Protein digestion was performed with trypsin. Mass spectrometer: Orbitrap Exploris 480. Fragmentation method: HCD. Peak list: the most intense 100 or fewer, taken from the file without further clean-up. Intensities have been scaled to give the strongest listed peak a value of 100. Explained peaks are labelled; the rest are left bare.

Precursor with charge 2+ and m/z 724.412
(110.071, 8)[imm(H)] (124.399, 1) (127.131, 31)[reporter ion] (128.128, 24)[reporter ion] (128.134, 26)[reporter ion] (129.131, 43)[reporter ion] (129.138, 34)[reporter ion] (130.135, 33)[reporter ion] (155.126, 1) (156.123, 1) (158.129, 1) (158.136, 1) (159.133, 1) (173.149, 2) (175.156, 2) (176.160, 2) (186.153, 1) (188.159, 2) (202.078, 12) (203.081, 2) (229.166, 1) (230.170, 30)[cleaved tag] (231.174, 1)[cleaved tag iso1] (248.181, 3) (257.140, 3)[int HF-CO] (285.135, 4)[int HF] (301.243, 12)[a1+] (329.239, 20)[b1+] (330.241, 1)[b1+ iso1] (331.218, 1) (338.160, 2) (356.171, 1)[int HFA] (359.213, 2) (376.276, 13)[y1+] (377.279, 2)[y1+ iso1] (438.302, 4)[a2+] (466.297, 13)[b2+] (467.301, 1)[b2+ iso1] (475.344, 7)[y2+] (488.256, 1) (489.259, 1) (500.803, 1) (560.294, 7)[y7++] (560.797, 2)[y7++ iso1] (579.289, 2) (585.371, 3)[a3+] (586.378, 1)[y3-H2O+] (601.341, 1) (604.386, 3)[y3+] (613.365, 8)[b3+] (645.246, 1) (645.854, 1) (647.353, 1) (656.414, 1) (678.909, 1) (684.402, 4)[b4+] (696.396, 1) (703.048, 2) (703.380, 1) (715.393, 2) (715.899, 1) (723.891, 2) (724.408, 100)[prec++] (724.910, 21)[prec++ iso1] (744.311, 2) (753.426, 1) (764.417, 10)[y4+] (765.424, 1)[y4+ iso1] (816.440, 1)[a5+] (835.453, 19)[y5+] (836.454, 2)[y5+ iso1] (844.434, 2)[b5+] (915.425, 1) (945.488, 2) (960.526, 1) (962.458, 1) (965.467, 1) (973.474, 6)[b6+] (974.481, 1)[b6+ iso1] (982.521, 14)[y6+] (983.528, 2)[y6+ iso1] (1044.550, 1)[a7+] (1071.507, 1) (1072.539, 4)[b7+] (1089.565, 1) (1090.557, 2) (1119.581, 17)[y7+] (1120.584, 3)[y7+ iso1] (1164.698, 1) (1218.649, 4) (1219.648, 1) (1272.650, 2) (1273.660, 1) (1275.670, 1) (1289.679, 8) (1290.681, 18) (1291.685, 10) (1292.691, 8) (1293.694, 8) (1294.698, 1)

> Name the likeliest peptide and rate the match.
[TMT6plex]-VHFAC[Carbamidomethyl]EVK[TMT6plex] [almost certain, 99%]